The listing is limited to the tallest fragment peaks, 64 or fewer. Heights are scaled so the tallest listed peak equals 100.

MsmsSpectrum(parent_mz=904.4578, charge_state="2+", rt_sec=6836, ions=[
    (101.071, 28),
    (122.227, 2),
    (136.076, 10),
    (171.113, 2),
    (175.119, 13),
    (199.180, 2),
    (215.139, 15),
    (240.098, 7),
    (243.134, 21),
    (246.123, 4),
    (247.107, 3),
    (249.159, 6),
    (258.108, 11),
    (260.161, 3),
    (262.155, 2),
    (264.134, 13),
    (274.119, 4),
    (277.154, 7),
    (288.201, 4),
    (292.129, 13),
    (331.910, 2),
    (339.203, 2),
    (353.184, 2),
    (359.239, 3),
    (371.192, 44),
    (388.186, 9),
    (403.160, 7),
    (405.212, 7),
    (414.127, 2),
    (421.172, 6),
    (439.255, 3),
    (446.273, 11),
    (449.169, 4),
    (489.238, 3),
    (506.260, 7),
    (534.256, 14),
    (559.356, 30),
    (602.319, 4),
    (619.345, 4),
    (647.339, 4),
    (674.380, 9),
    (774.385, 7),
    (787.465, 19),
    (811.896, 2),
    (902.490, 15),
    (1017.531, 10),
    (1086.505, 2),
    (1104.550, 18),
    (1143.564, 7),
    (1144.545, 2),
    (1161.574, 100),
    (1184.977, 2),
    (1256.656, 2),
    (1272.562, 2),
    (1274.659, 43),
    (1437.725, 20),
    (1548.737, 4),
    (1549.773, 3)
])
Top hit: LEQYLGSDDLDLSAIR
Probability: 99%
PTMs: none
Molecular formula: C78H126N20O29
Monoisotopic mass: 1806.9000 Da
Error: +0.6 ppm
Intensity explained: 90%
Bonds covered: 14 of 15
Residues whose order the peaks leave open: L1-E2
Interpreted peaks: 101.071 immonium Q, 136.076 immonium Y, 171.113 int. LG, 175.119 y1, 215.139 a2, 240.098 int. EQ-18, 243.134 b2, 249.159 int. YL-28, 258.108 int. EQ, 264.134 int. QY-28, 277.154 int. YL, 288.201 y2, 292.129 int. QY, 353.184 b3-18, 359.239 y3, 371.192 b3, 403.160 int. EQY-18, 405.212 int. QYL, 421.172 int. EQY, 446.273 y4, 506.260 a4, 534.256 b4, 559.356 y5, 619.345 a5, 647.339 b5, 674.380 y6, 774.385 y14-18^2+, 787.465 y7, 902.490 y8, 1017.531 y9, 1104.550 y10, 1143.564 y11-18, 1144.545 y11-17, 1161.574 y11, 1256.656 y12-18, 1274.659 y12, 1437.725 y13, 1548.737 y14-17

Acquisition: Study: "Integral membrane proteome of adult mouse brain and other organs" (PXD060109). Source species: Mus musculus. Experimental condition: genotype: wild type; material: kidney; extract: integral membrane fraction (carbonate-extracted); time: adult. The proteins underwent trypsin digestion.